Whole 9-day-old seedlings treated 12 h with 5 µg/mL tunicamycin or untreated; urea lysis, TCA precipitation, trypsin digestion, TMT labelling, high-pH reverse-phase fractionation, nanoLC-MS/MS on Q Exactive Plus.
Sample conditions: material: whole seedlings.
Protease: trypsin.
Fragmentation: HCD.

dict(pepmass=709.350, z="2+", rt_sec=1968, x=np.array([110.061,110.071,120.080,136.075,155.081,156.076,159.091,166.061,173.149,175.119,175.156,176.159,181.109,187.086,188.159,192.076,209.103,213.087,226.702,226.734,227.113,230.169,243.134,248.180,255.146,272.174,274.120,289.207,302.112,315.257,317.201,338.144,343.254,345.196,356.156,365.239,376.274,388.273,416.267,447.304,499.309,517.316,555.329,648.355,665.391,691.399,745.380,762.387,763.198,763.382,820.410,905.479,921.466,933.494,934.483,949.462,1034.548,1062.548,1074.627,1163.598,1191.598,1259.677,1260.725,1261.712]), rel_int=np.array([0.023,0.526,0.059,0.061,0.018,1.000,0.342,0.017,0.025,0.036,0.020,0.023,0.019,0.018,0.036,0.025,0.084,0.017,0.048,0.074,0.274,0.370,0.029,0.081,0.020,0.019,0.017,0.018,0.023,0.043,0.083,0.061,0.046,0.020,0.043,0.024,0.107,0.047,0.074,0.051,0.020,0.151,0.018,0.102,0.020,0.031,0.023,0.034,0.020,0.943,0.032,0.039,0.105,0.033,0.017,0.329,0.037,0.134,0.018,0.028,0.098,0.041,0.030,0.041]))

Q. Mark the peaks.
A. {"y1+ +H": 156.076, "y2+ +A": 227.113, "y3+ +E": 356.156, "b1+ +(+229.16)-S": 317.201, "b2+ +V": 416.267, "b3+ +T": 517.316, "b4+ +M": 648.355, "b5+ +D": 763.382, "b6+ +W": 949.462, "b7+ +L": 1062.548, "y2-H2O+": 209.103, "y3-H2O+": 338.144, "b3-H2O+": 499.309, "a1+": 289.207, "a2+": 388.273, "a6+": 921.466, "a7+": 1034.548, "internal-LE": 243.134, "internal-DW-CO": 274.120, "internal-DW": 302.112, "immonium H": 110.071, "immonium W": 159.091, "cleaved tag": 230.169}

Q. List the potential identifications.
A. (+229.16)-SVTMDWLEAH (0.99)

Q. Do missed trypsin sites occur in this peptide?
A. No missed sites.

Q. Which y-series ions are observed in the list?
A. y1, y2 and y3.